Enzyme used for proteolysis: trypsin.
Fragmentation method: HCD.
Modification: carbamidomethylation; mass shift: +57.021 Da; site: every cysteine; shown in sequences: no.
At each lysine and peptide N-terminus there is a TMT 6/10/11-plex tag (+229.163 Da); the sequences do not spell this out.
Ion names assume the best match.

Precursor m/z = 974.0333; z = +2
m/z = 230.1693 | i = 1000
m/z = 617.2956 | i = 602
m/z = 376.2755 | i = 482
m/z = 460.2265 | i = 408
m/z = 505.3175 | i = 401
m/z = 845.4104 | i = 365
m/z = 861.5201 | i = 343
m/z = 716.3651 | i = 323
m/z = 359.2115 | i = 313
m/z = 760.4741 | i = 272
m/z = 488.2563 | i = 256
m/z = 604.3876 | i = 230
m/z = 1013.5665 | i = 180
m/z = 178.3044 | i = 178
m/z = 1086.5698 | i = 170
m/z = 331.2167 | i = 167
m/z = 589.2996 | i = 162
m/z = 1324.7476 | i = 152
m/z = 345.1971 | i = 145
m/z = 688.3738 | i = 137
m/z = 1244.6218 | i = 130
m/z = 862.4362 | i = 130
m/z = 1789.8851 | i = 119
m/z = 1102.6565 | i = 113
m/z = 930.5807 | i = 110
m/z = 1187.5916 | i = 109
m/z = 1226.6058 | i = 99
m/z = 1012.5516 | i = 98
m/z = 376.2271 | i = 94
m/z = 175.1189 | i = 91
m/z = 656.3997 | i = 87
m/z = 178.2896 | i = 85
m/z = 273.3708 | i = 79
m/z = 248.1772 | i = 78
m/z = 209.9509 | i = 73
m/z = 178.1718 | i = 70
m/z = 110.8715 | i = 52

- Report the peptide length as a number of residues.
  A total of 13 residues.

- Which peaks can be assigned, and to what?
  [(376.2755, "y1"), (505.3175, "y2"), (604.3876, "y3"), (760.4741, "y5"), (861.5201, "y6"), (1102.6565, "y8"), (359.2115, "b1"), (488.2563, "b2"), (617.2956, "b3"), (716.3651, "b4"), (845.4104, "b5"), (1187.5916, "b8"), (1244.6218, "b9"), (1226.6058, "b9-H2O"), (331.2167, "a1"), (589.2996, "a3"), (688.3738, "a4"), (230.1693, "cleaved tag")]

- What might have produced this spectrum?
  EEEVEQLTGVVEK
Confidence in the match: confident
Could also be: -

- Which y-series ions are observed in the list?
  y1, y2, y3, y5, y6 and y8.

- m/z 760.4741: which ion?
  Identity of m/z 760.4741: y5 - the last 5 residues (GVVEK), charge 1+.

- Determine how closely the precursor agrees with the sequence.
  -4.8 ppm, based on a calculated m/z of 974.0380.